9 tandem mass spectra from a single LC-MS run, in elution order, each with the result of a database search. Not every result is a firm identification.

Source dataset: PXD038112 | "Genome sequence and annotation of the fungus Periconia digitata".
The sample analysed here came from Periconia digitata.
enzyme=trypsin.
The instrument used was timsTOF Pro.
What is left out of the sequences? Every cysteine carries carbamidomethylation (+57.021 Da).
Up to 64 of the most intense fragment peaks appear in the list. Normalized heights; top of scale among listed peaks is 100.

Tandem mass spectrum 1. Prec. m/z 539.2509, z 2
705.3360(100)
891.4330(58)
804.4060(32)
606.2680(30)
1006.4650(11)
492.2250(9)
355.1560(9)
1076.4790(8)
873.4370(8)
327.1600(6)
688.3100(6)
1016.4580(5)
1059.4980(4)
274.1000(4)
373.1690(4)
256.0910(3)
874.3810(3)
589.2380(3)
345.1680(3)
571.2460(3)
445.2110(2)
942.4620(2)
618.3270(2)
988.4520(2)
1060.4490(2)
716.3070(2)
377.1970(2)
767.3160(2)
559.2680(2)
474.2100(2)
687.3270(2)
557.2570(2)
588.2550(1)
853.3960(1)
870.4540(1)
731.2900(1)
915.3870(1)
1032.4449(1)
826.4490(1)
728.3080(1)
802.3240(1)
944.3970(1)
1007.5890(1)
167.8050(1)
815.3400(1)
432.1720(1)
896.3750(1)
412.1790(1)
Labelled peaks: 256.0910 -> b3-H2O, 274.1000 -> b3, 355.1560 -> b4-H2O, 373.1690 -> b4, 377.1970 -> y3, 474.2100 -> y4-H2O, 492.2250 -> y4, 588.2550 -> y5-H2O, 589.2380 -> y5-NH3, 606.2680 -> y5, 687.3270 -> y6-H2O, 688.3100 -> y6-NH3, 705.3360 -> y6, 804.4060 -> y7, 891.4330 -> y8, 988.4520 -> y9-H2O, 1006.4650 -> y9
Sequences that fit:
1. ADSVVNDTEK 0.99
Molecular formula: C43H72N12O20
Precursor mass error: -10.5 ppm
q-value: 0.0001
Protein's organism: Periconia digitata
Observed mass: 1076.487 Da

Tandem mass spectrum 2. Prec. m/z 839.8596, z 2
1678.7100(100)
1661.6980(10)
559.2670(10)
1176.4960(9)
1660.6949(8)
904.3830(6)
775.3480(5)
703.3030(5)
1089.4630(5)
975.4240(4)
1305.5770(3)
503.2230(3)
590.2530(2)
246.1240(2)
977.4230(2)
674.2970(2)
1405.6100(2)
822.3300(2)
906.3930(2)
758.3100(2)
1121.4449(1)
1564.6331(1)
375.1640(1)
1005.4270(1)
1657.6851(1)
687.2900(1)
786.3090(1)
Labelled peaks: 246.1240 -> a2, 375.1640 -> b3, 503.2230 -> b4, 559.2670 -> y5, 590.2530 -> b5, 674.2970 -> y6, 687.2900 -> b6-NH3, 703.3030 -> y13^2+, 758.3100 -> b7-NH3, 775.3480 -> b7, 904.3830 -> b8, 975.4240 -> y9, 1005.4270 -> b9, 1089.4630 -> y10, 1176.4960 -> y11, 1405.6100 -> y13, 1678.7100 -> precursor
Sequences that fit:
1. CITQSNAETDPDEAK 0.99
Molecular formula: C66H107N19O30S
Precursor mass error: -6.3 ppm
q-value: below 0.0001
Protein's organism: Periconia digitata
Observed mass: 1677.705 Da

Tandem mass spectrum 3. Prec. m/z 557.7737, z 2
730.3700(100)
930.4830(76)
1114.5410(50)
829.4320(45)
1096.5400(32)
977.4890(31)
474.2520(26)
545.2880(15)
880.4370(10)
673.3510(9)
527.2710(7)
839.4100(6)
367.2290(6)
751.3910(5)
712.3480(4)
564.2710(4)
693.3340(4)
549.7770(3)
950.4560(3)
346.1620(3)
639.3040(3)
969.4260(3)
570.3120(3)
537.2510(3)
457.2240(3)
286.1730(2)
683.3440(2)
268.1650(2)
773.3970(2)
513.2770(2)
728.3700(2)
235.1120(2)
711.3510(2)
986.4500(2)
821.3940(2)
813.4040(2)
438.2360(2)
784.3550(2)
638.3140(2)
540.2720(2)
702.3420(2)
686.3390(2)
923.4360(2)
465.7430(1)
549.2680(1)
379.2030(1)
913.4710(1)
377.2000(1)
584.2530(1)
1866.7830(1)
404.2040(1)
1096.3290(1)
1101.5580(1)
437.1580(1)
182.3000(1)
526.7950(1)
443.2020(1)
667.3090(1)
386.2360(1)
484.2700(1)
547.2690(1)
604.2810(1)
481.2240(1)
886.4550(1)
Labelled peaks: 549.2680 -> precursor-NH3^2+, 564.2710 -> b5, 638.3140 -> y5, 683.3440 -> a6, 693.3340 -> b6-H2O, 711.3510 -> b6, 751.3910 -> y6, 821.3940 -> b7-H2O, 839.4100 -> b7, 880.4370 -> y7, 977.4890 -> y8, 1114.5410 -> precursor
Sequences that fit:
1. HPELSFQEK 0.90
Molecular formula: C50H75N13O16
Precursor mass error: -11.3 ppm
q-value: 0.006
Protein's organism: Periconia digitata
Observed mass: 1113.533 Da
Further peaks fit a co-eluting peptide: AITVGQAPTEK/2 at m/z 557.80, with 286.1730 -> b3, 377.2000 -> y3, 474.2520 -> y4, 545.2880 -> y5, 673.3510 -> y6, 730.3700 -> y7, 829.4320 -> y8, 930.4830 -> y9

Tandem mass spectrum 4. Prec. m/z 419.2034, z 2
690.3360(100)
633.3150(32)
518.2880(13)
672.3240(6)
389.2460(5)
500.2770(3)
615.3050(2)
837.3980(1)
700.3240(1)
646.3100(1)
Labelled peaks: 389.2460 -> y3, 500.2770 -> y4-H2O, 518.2880 -> y4, 615.3050 -> y5-H2O, 633.3150 -> y5, 672.3240 -> y6-H2O, 690.3360 -> y6
Sequences that fit:
1. FGDETIR 0.99
Molecular formula: C36H56N10O13
Precursor mass error: -12.6 ppm
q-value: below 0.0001
Protein's organism: Periconia digitata
Observed mass: 836.392 Da

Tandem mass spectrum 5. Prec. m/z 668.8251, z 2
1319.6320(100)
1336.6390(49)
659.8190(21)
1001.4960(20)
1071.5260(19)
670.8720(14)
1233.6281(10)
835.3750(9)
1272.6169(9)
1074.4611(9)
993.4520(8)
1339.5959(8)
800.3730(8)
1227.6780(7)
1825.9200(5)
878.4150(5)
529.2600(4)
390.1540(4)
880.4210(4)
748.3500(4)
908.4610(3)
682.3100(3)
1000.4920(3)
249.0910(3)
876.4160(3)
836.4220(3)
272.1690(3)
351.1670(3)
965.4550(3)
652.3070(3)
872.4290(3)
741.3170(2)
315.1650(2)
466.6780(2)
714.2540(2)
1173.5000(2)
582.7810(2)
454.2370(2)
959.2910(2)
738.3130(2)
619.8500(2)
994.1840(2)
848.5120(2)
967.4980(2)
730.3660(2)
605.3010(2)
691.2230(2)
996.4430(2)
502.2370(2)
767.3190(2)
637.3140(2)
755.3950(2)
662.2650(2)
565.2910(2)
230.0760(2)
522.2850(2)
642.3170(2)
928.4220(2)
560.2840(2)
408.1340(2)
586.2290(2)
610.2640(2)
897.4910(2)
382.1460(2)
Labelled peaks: 249.0910 -> b2-NH3, 522.2850 -> y4, 637.3140 -> y5, 659.8190 -> precursor-H2O^2+, 800.3730 -> y6, 1000.4920 -> y8, 1071.5260 -> y9, 1173.5000 -> b10-NH3, 1336.6390 -> precursor
Sequences that fit:
1. QHASLYDEFVK 0.99
Molecular formula: C61H89N15O19
Precursor mass error: -7.7 ppm
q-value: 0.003
Protein's organism: Periconia digitata
Observed mass: 1335.636 Da

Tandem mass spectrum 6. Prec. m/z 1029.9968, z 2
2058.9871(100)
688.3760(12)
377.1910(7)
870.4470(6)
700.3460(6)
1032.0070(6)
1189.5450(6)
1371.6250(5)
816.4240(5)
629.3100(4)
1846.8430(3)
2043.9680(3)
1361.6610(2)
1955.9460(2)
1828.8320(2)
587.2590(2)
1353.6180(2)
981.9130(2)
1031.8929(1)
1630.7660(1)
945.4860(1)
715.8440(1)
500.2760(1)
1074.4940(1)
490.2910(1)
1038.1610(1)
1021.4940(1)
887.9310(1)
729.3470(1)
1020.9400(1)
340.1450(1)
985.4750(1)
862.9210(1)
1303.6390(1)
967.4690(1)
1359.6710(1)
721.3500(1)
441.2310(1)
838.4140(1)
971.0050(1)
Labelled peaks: 377.1910 -> y3, 500.2760 -> b5, 629.3100 -> b6, 688.3760 -> y6, 700.3460 -> b7, 715.8440 -> y13^2+, 816.4240 -> y7, 870.4470 -> b9, 945.4860 -> y8, 967.4690 -> b10-H2O, 985.4750 -> b10, 1021.4940 -> precursor-NH3^2+, 1189.5450 -> y10, 1353.6180 -> b13-H2O, 1359.6710 -> y12, 1371.6250 -> b13, 1630.7660 -> y15, 1828.8320 -> y17-H2O, 1846.8430 -> y17, 2058.9871 -> precursor
Sequences that fit:
1. VISEAEAGLDEEQPTIAMR 0.99
Molecular formula: C86H143N23O33S
Precursor mass error: -7.2 ppm
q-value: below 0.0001
Protein's organism: Periconia digitata
Observed mass: 2057.979 Da

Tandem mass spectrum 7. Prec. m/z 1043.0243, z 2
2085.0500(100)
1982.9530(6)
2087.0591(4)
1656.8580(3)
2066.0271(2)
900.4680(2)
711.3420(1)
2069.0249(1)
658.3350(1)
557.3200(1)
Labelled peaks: 557.3200 -> y5, 711.3420 -> b8, 900.4680 -> y10, 1656.8580 -> y17, 2085.0500 -> precursor
Sequences that fit:
1. LNGGSPANFLDVGGGATPEAIK 0.60
Observed mass: 2084.034 Da

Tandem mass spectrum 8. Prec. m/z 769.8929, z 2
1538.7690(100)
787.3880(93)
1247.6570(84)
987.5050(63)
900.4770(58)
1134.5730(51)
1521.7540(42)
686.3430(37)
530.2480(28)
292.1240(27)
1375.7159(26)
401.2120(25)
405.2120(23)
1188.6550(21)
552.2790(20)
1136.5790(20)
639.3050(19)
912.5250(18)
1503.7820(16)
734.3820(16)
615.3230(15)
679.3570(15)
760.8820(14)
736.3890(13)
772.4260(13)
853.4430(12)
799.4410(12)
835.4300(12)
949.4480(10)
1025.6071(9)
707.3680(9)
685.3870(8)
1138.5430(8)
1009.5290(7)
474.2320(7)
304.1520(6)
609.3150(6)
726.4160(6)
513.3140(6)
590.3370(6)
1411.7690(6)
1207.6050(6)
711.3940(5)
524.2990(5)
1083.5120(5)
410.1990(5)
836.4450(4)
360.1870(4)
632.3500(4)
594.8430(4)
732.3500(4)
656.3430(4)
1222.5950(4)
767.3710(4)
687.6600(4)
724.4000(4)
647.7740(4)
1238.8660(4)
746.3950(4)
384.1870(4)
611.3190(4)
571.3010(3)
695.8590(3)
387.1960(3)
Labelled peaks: 292.1240 -> b2, 384.1870 -> y3-NH3, 387.1960 -> b3-H2O, 401.2120 -> y3, 405.2120 -> b3, 552.2790 -> b4, 611.3190 -> a5, 615.3230 -> y11-H2O^2+, 639.3050 -> b5, 679.3570 -> y12-H2O^2+, 686.3430 -> y6, 734.3820 -> b6-H2O, 760.8820 -> precursor-H2O^2+, 787.3880 -> y7, 835.4300 -> b7-H2O, 853.4430 -> b7, 900.4770 -> y8, 987.5050 -> y9, 1009.5290 -> b9, 1134.5730 -> y10, 1247.6570 -> y11, 1375.7159 -> y12, 1538.7690 -> precursor
Sequences that fit:
1. YQLFSLTGVEPER 0.99
Molecular formula: C70H107N17O22
Precursor mass error: -4.2 ppm
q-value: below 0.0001
Protein's organism: Periconia digitata
Observed mass: 1537.771 Da

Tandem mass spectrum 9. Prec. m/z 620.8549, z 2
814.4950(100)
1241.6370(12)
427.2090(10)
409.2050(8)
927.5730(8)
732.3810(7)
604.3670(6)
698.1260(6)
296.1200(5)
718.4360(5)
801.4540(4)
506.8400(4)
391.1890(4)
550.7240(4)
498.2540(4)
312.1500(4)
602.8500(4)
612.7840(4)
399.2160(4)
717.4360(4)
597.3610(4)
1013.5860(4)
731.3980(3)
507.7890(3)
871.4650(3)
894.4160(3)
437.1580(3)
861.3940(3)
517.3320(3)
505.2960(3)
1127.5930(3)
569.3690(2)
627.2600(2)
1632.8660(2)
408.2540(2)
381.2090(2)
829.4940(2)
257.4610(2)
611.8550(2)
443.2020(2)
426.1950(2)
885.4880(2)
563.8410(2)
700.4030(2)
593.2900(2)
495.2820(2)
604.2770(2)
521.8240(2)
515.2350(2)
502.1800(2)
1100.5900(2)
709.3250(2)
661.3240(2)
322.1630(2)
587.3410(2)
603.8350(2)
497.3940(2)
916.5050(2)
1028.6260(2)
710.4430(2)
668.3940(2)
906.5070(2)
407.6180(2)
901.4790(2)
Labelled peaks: 296.1200 -> b3-H2O, 409.2050 -> b4-H2O, 427.2090 -> b4, 517.3320 -> y5, 587.3410 -> y6-NH3, 604.3670 -> y6, 611.8550 -> precursor-H2O^2+, 717.4360 -> y7, 814.4950 -> y8, 906.5070 -> b9-H2O, 927.5730 -> y9, 1028.6260 -> y10
Sequences that fit:
1. DPTLPLSSLVAK 0.90
Molecular formula: C56H97N13O18
Precursor mass error: -9.8 ppm
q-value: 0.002
Protein's organism: Periconia digitata
Observed mass: 1239.695 Da